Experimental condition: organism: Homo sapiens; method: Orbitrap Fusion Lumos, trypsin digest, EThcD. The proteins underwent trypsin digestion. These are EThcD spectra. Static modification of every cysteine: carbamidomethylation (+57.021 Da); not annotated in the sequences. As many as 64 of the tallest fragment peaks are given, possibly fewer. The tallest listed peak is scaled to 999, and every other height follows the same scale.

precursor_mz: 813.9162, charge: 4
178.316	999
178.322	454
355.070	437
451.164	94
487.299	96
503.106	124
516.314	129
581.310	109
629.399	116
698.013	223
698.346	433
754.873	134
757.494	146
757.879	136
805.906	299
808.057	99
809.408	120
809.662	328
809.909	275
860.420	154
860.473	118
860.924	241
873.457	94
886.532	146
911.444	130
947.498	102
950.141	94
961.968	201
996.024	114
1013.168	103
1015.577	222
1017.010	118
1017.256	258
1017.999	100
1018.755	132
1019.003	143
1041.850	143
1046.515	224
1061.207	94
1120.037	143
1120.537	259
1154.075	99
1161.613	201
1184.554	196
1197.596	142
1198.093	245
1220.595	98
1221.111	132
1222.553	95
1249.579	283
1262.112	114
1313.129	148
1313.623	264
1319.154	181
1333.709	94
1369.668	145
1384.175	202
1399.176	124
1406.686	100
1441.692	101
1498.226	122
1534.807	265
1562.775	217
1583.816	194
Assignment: LSQIGLKEEYPGTTNPFPWMSEIMDLKK (99%)
Chemical formula: C148H230N34O44S2
Explained intensity: 52%
Backbone bonds with an ion: 15 of 27
Observed mass: 3251.636 Da
Residues the ladder does not order: L1-G5, P11-T14, N15-P16, F17-M20, I23-M24
Fragment matches: 1046.515 [y18(2+)], 698.013 [y18(3+)], 487.299 [z4], 860.473 [z7], 947.498 [z8], 754.873 [z12(2+)], 860.420 [z14(2+)], 1120.037 [z19(2+)], 1184.554 [z20(2+)], 1313.129 [z22(2+)], 1369.668 [z23(2+)], 1161.613 [b10], 581.310 [b10(2+)], 516.314 [c5], 629.399 [c6], 757.494 [c7], 886.532 [c8], 1015.577 [c9], 1534.807 [c14], 873.457 [c16(2+)], 1154.075 [c20(2+)], 1197.596 [c21(2+)], 1262.112 [c22(2+)], 1384.175 [c24(2+)], 1441.692 [c25(2+)], 1498.226 [c26(2+)], 1041.850 [c27(3+)], 809.408 [precursor-H2O(4+)], 809.662 [precursor-NH3(4+)], 698.346 [y18(3+) iso1], 809.909 [precursor-NH3(4+) iso1], 860.924 [z14(2+) iso1], 1120.537 [z19(2+) iso1], 1198.093 [c21(2+) iso1], 1313.623 [z22(2+) iso1]